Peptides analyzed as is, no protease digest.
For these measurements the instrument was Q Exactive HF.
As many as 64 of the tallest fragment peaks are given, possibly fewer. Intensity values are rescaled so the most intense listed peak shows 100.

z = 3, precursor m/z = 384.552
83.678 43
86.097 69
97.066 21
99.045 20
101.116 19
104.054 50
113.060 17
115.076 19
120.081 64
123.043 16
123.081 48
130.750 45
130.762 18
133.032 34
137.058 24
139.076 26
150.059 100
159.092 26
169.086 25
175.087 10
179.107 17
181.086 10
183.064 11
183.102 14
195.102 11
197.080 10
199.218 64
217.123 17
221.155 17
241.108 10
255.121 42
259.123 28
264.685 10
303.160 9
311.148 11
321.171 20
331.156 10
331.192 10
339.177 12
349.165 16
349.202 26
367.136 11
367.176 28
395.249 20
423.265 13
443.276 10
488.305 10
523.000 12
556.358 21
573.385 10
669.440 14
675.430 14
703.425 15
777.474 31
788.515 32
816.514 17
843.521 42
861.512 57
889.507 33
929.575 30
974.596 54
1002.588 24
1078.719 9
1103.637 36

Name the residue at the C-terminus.
Methionine (M)

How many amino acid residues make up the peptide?
9 amino acid residues.

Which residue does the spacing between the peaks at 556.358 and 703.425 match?
The spacing comes out at 147.067. That corresponds to phenylalanine (F), residue mass 147.068.

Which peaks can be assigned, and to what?
150.059 = y1 +M, 443.276 = b4, 556.358 = b5 +L, 703.425 = b6 +F, 889.507 = b7 +W, 1002.588 = b8 +L, 675.430 = a6, 861.512 = a7, 974.596 = a8, 86.097 = L/I immonium, 104.054 = M immonium, 120.081 = F immonium, 159.092 = W immonium

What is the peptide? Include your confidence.
* GRTKLFWLM 99%